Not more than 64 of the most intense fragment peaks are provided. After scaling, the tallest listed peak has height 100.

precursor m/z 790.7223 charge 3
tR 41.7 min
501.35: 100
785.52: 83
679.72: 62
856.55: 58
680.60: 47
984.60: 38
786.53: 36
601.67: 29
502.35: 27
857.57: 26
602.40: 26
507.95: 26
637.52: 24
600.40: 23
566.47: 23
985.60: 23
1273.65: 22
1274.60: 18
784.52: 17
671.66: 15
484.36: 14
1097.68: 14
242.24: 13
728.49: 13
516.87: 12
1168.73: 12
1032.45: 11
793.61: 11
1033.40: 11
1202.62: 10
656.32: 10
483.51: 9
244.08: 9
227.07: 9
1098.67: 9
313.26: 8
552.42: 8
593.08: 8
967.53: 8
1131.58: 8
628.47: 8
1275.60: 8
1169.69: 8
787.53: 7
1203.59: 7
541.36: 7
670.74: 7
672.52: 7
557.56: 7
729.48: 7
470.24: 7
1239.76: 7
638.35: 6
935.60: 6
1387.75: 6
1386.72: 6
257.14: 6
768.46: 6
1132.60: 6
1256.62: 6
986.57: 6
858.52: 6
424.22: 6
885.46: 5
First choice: QDPEWQTM(ox)VAALQAGQVPTQR (very strong)
Modifications: oxidation on M8
Calculated monoisotopic mass: 2369.1434 Da
Precursor mass error: +0.7 ppm
Intensity explained: 72%
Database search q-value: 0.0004
From protein: Endoglucanase F (celCCF, P37698)
Location: 615-635
Measured neutral mass: 2369.145 Da
Order taken from the database: Q1-D2, P3-E4, Q6-T7, P18-R21
Fragment assignments:
  501.35 y4
  600.40 y5
  728.49 y6
  785.52 y7
  856.55 y8
  984.60 y9
  1097.68 y10
  1168.73 y11
  1239.76 y12
  244.08 b2
  470.24 b4
  656.32 b5
  885.46 b7
  1032.45 b8
  516.87 b8 2+
  1131.58 b9
  566.47 b9 2+
  1202.62 b10
  601.67 b10 2+
  1273.65 b11
  637.52 b11 2+
  1386.72 b12
  793.61 b14 2+
  935.60 b17 2+
  484.36 y4-NH3
  768.46 y7-NH3
  967.53 y9-NH3
  227.07 b2-NH3
  593.08 b10-H2O 2+
  1256.62 b11-NH3
  313.26 a3
  784.52 b6 or b14-H2O 2+
  502.35 y4 isotope
  729.48 y6 isotope
  786.53 y7 isotope
  857.57 y8 isotope
  985.60 y9 isotope
  1132.60 b9 isotope
  1169.69 y11 isotope
  1203.59 b10 isotope
  1274.60 b11 isotope
  1387.75 b12 isotope

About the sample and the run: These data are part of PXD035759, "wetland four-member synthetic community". Conditions of this sample: organism: Ruminiclostridium cellulolyticum + Desulfovibrio vulgaris + Methanospirillum hungatei + Methanosaeta concilii; strain: H10 + Hildenborough + JF-1 + GP6; material: cells (quad-culture cell pellet); medium: modified VM medium with 10 g/L cellulose. The protease used was trypsin. How were the spectra acquired? On LTQ Orbitrap Elite, using HCD. Expect fragment mass errors of up to 0.5 m/z.